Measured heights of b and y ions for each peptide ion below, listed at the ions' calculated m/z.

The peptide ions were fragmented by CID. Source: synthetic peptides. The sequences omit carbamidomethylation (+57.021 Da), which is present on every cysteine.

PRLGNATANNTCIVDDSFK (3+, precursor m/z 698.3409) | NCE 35
248.624, 0.01 [y4++]
254.161, 0.08 [b2]
269.658, 0.01 [b5++]
294.181, 0.04 [y2]
305.177, 0.01 [b6++]
306.137, 0.02 [y5++]
355.671, 0.06 [y6++]
355.701, 0.06 [b7++]
367.245, 0.03 [b3]
381.213, 0.17 [y3]
391.219, 0.03 [b8++]
412.213, 0.02 [y7++]
424.267, 0.02 [b4]
448.241, 0.13 [b9++]
492.229, 0.18 [y8++]
496.240, 0.40 [y4]
505.262, 0.24 [b10++]
538.310, 0.29 [b5]
542.753, 0.15 [y9++]
555.786, 0.46 [b11++]
599.774, 0.11 [y10++]
609.347, 0.23 [b6]
611.267, 0.52 [y5]
635.802, 0.34 [b12++]
656.796, 0.14 [y11++]
692.314, 0.26 [y12++]
692.344, 0.26 [b13++]
710.336, 1.00 [y6]
710.394, 1.00 [b7]
741.878, 0.22 [b14++]
742.838, 0.08 [y13++]
778.357, 0.03 [y14++]
781.432, 0.40 [b8]
799.391, 0.27 [b15++]
823.420, 0.69 [y7]
835.378, 0.02 [y15++]
856.905, 0.28 [b16++]
863.889, 0.01 [y16++]
895.474, 0.24 [b9]
900.421, 0.05 [b17++]
920.431, 0.07 [y17++]
973.955, 0.06 [b18++]
983.450, 0.86 [y8]
998.481, 0.03 [y18++]
1009.517, 0.18 [b10]
1084.498, 0.28 [y9]
1110.565, 0.07 [b11]
1198.541, 0.14 [y10]
1270.596, 0.01 [b12]
1312.584, 0.08 [y11]
1383.621, 0.04 [y12]
1383.680, 0.04 [b13]

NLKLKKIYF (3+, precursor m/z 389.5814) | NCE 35
166.086, 0.24 [y1]
178.618, 0.01 [b3++]
228.134, 0.06 [b2]
235.160, 0.01 [b4++]
285.668, 0.01 [y4++]
299.208, 0.01 [b5++]
329.150, 0.06 [y2]
349.715, 0.03 [y5++]
356.229, 0.02 [b3]
363.255, 0.03 [b6++]
406.257, 0.10 [y6++]
419.797, 0.05 [b7++]
442.234, 0.01 [y3]
469.313, 0.02 [b4]
470.305, 0.63 [y7++]
501.329, 0.29 [b8++]
526.847, 1.00 [y8++]
570.329, 0.07 [y4]
597.408, 0.01 [b5]
698.424, 0.02 [y5]
725.503, 0.01 [b6]
811.508, 0.02 [y6]
838.587, 0.01 [b7]

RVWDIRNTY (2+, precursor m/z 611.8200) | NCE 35
182.081, 0.01 [y1]
256.177, 0.01 [b2]
279.145, 0.01 [b4++]
283.129, 0.01 [y2]
397.172, 0.01 [y3]
413.738, 0.04 [b6++]
442.256, 0.01 [b3]
470.759, 0.03 [b7++]
484.235, 0.01 [y7++]
521.283, 0.04 [b8++]
553.273, 0.01 [y4]
557.283, 1.00 [b4]
666.357, 0.98 [y5]
670.367, 0.02 [b5]
781.384, 0.01 [y6]
826.468, 0.01 [b6]
940.511, 0.01 [b7]
967.463, 0.02 [y7]
1041.559, 0.01 [b8]
1066.532, 0.02 [y8]

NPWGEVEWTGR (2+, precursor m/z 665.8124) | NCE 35
212.103, 0.02 [b2]
232.140, 0.05 [y2]
324.659, 0.02 [y5++]
333.188, 0.15 [y3]
374.193, 0.01 [y6++]
398.182, 0.22 [b3]
455.204, 0.06 [b4]
467.225, 0.01 [y8++]
519.267, 0.36 [y4]
560.265, 0.76 [y9++]
584.246, 0.12 [b5]
608.791, 0.79 [y10++]
648.310, 0.74 [y5]
683.315, 0.09 [b6]
747.378, 0.37 [y6]
812.357, 0.12 [b7]
876.421, 0.21 [y7]
933.442, 1.00 [y8]
998.437, 0.04 [b8]
1099.484, 0.03 [b9]
1119.522, 0.18 [y9]
1156.506, 0.04 [b10]
1216.575, 0.01 [y10]

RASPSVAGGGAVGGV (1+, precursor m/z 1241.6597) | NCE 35
402.235, 0.02 [y5]
459.256, 0.01 [y6]
499.262, 0.14 [b5]
516.278, 0.03 [y7]
573.299, 0.14 [y8]
598.331, 0.12 [b6]
644.336, 0.12 [y9]
669.368, 0.19 [b7]
726.389, 0.30 [b8]
743.405, 0.04 [y10]
783.411, 0.41 [b9]
830.437, 0.02 [y11]
840.432, 0.27 [b10]
911.469, 0.35 [b11]
927.489, 0.58 [y12]
1010.538, 0.24 [b12]
1014.521, 0.37 [y13]
1067.559, 0.43 [b13]
1085.559, 0.19 [y14]
1124.581, 1.00 [b14]

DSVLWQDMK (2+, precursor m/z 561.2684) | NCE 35
203.066, 0.04 [b2]
261.123, 0.03 [y4++]
278.153, 0.08 [y2]
302.135, 0.31 [b3]
354.163, 0.03 [y5++]
393.180, 0.18 [y3]
410.705, 0.02 [y6++]
415.219, 0.43 [b4]
460.239, 0.17 [y7++]
503.755, 0.07 [y8++]
521.239, 0.37 [y4]
601.298, 0.20 [b5]
707.318, 1.00 [y5]
729.357, 0.12 [b6]
820.402, 0.79 [y6]
844.384, 0.10 [b7]
919.471, 0.15 [y7]
975.424, 0.11 [b8]

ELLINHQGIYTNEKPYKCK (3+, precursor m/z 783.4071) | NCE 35
243.134, 0.02 [b2]
307.143, 0.03 [y2]
348.181, 0.03 [y5++]
356.218, 0.04 [b3]
360.706, 0.01 [b6++]
412.228, 0.03 [y6++]
435.238, 0.02 [y3]
453.246, 0.01 [b8++]
469.302, 0.05 [b4]
509.788, 0.05 [b9++]
583.345, 0.06 [b5]
584.295, 0.05 [y9++]
591.319, 0.03 [b10++]
598.302, 0.04 [y4]
641.843, 0.09 [b11++]
695.354, 0.24 [y5]
720.404, 0.17 [b6]
722.369, 0.08 [y11++]
750.879, 1.00 [y12++]
763.386, 0.26 [b13++]
814.909, 0.10 [y13++]
823.449, 0.03 [y6]
827.433, 0.03 [b14++]
848.462, 0.04 [b7]
875.960, 0.01 [b15++]
883.438, 0.16 [y14++]
905.484, 0.05 [b8]
940.460, 0.42 [y15++]
952.492, 0.03 [y7]
957.491, 0.05 [b16++]
997.002, 0.32 [y16++]
1018.568, 0.06 [b9]
1021.539, 0.12 [b17++]
1066.535, 0.05 [y8]
1101.554, 0.14 [b18++]
1110.086, 0.03 [y18++]
1167.583, 0.03 [y9]
1181.631, 0.01 [b10]
1282.679, 0.02 [b11]
1330.646, 0.02 [y10]
1396.722, 0.01 [b12]
1443.730, 0.01 [y11]
1500.752, 0.01 [y12]
1525.765, 0.02 [b13]

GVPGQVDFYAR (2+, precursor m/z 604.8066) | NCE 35
175.119, 0.01 [y1]
246.156, 0.01 [y2]
254.150, 0.01 [b3]
311.171, 0.01 [b4]
336.161, 0.01 [y5++]
409.219, 0.01 [y3]
439.230, 0.01 [b5]
449.725, 0.01 [y7++]
478.235, 0.01 [y8++]
526.762, 1.00 [y9++]
538.298, 0.01 [b6]
556.288, 0.01 [y4]
576.296, 0.01 [y10++]
653.325, 0.01 [b7]
671.315, 0.01 [y5]
770.383, 0.01 [y6]
800.394, 0.01 [b8]
898.442, 0.01 [y7]
955.463, 0.01 [y8]
963.457, 0.01 [b9]
1034.494, 0.01 [b10]
1052.516, 0.02 [y9]
1151.584, 0.01 [y10]

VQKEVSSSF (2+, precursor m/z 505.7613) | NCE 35
166.086, 0.13 [y1]
228.134, 0.35 [b2]
243.140, 0.01 [b4++]
253.118, 0.23 [y2]
292.674, 0.01 [b5++]
336.190, 0.01 [b6++]
340.150, 0.07 [y3]
356.229, 0.04 [b3]
379.706, 0.01 [b7++]
392.198, 0.03 [y7++]
423.222, 0.17 [b8++]
427.182, 0.28 [y4]
456.227, 0.11 [y8++]
485.272, 0.09 [b4]
526.251, 0.05 [y5]
584.340, 0.54 [b5]
655.293, 0.09 [y6]
671.372, 0.15 [b6]
758.404, 0.14 [b7]
783.388, 1.00 [y7]
845.436, 0.17 [b8]
911.447, 0.07 [y8]